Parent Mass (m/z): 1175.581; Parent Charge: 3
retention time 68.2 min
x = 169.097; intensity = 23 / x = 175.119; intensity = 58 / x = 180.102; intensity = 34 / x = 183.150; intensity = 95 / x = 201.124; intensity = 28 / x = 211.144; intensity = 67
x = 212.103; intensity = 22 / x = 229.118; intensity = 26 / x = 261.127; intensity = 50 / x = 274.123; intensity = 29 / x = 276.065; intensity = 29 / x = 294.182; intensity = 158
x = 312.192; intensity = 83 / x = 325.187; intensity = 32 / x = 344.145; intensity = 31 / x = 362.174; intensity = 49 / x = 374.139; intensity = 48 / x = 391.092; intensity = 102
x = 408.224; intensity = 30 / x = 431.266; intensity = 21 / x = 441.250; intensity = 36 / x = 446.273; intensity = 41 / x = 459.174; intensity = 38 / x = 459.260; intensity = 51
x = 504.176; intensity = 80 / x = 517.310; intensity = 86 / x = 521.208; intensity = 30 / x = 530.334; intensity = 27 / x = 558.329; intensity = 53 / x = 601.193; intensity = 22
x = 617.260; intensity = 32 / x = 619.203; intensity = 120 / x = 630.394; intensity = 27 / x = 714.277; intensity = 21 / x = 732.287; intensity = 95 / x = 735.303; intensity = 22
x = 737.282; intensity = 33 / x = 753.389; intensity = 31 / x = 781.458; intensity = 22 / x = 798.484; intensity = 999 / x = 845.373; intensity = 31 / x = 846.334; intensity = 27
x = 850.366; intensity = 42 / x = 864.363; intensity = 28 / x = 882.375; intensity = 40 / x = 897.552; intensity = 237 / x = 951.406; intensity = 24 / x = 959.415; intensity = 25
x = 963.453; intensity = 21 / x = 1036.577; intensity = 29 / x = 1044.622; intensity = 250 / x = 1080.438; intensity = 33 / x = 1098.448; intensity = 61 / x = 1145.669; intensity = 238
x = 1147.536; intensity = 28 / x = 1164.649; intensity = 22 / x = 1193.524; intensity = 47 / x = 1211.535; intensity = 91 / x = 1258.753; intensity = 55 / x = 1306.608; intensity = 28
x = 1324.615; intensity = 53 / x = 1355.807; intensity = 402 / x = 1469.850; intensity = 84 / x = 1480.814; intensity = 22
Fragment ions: y1 +R 175.119, y4 +SAI 446.273, y5 +A 517.310, y6 +I 630.394, y8 +PA 798.484, y9 +V 897.552, y10 +F 1044.622, y11 +T 1145.669, y12 +L 1258.753, y13 +P 1355.807, y14 +N 1469.850, b2 +LM(ox) 261.127, b3 +T 362.174, b6 +PEM(ox) 735.303, b7 +F 882.375, b9 +SE 1098.448, b10 +I 1211.535, b11 +L 1324.615, y8-NH3 781.458, b7-H2O 864.363, b9-H2O 1080.438, b10-CH4SO 1147.536, b10-H2O 1193.524, b11-H2O 1306.608, int PA 169.097, int PL-CO 183.150, int DL-CO 201.124, int PL 211.144, int NP 212.103, int DL 229.118, int LC(cam) 274.123, int C(cam)D 276.065, int PLT-H2O 294.182, int PLT 312.192, int LNP 325.187, int DDL 344.145, int PEM(ox) 374.139, int C(cam)DD 391.092, int DDLD 459.174, int PLTF 459.260, int LC(cam)DD 504.176, int PEM(ox)F 521.208, int PLTFV 558.329, int PEM(ox)FSE 737.282
Proposed peptides:
  LM(ox)TPEM(ox)FSEILC(cam)DDLDLNPLTFVPAIASAIR (very strong, 99%)
PTMs: oxidation on M2, oxidation on M6 and carbamidomethylation on C12
Chemical formula: C156H250N36O50S3
Monoisotopic mass: 3523.7289 Da
Matched intensity: 85%
Cleavages seen: 18 of 30
Protein match: SWI/SNF-related matrix-associated actin-dependent regulator of chromatin subfamily B member 1 (SMARCB1, Q12824)
Protein positions: 212-242
Species: Homo sapiens

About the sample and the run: Sample details: material: SDS-PAGE gel band of immunoprecipitate; treatment: immunoprecipitation with monoclonal antibody; extract: antibody pull-down, in-gel digest. Protease for the digest: trypsin. Fragmentation = HCD.